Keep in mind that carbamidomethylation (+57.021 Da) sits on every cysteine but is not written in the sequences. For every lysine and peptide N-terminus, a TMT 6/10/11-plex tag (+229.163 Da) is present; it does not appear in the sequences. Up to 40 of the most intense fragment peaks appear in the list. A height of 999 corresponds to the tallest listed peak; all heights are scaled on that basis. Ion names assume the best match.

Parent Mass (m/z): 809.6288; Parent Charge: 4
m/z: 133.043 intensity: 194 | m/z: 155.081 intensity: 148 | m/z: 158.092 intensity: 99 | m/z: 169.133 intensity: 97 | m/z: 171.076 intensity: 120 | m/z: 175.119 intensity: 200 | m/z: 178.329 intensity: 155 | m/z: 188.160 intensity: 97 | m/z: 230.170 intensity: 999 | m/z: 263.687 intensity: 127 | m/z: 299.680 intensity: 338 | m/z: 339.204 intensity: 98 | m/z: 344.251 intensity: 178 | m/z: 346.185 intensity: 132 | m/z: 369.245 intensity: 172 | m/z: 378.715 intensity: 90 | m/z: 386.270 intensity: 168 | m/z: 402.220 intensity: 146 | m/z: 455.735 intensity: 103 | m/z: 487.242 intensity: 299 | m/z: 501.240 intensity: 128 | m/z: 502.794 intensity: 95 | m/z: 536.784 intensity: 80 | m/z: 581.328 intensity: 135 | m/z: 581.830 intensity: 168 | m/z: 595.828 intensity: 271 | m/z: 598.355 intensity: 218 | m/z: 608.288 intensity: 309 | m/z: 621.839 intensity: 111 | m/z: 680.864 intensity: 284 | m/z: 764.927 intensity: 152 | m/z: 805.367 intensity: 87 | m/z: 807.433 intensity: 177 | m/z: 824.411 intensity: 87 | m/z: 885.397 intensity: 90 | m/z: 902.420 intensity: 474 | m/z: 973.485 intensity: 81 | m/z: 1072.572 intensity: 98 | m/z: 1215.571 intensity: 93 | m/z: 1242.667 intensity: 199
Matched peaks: 133.043 -> immonium C(cam), 155.081 -> internal PG, 158.092 -> y1-NH3+, 175.119 -> y1+, 230.170 -> whole tag, 299.680 -> b3++, 346.185 -> y3+, 386.270 -> b1+, 501.240 -> b7++, 581.328 -> b3-NH3+, 598.355 -> b3+, 608.288 -> b9++, 680.864 -> y10++, 805.367 -> y7+, 824.411 -> b6-NH3+, 885.397 -> y8-NH3+, 902.420 -> y8+, 1215.571 -> b9+
Peptide: RPDGEGCVDENECQTKPGICENGR - 90%
PTMs: only the fixed ones
Molecular formula: C123[13C]8H213N39[15N]2O48S3
Calculated mass: 3234.4858 Da
Source protein: Fibrillin-1 (FBN1, P35555)
Protein positions: 2283-2306
Neutral mass: 3234.486 Da
Residues whose order the peaks leave open: P2-D3, G4-C7, V8-D9, E10-Q14, T15-K16, G18-E21, N22-G23

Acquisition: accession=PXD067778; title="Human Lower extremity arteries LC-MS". The sample under study is from Homo sapiens. Conditions of this sample: material: lower extremity artery. Peptides were generated by digestion with trypsin. Fragmentation: HCD; instrument: TripleTOF 5600.